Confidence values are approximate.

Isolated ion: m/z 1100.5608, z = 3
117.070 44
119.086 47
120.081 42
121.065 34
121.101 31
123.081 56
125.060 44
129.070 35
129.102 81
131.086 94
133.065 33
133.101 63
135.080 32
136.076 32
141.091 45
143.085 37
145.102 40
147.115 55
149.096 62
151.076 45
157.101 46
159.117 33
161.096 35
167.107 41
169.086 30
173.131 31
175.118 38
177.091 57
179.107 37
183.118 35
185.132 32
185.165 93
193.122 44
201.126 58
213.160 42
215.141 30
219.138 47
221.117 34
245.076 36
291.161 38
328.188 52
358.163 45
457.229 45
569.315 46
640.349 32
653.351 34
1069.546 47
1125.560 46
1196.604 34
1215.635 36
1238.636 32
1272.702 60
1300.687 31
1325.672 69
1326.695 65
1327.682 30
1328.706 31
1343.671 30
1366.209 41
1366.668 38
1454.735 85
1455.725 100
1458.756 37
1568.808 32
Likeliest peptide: VLDELTLSKTDLEM[Oxidation]QIESLNEELAYMKK (prob. 90%)
PTMs: oxidation on M14; Calculated monoisotopic mass: 3298.6564 Da; Precursor error: +1.3 ppm; Intensity explained: 31%; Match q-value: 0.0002; Protein match: Keratin, type I cytoskeletal 13 (KRT13, P13646); Species: Homo sapiens; Measured neutral mass: 3298.661 Da
Ions assigned:
129.102 y_1-H2O+
136.076 imm. Y
147.115 y_1+
185.165 a_2+
213.160 b_2+
328.188 b_3+
358.163 internal LDE
457.229 b_4+
569.315 y_4+
640.349 y_5+
653.351 b_6-H2O+
1125.560 y_9+
1215.635 b_11+
1238.636 y_10+
1325.672 y_11+
1328.706 b_12+
1366.209 b_24++
1454.735 y_12+

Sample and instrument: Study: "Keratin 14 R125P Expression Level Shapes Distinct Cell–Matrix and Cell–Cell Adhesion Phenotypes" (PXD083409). The sample was obtained from Homo sapiens. Sample details: material: integrin adhesion complexes from keratinocytes; time: 72 h culture; extract: DTBP-crosslinked integrin adhesion complex isolation, in-gel trypsin digestion. The sample was digested using trypsin. Instrument | Q Exactive HF.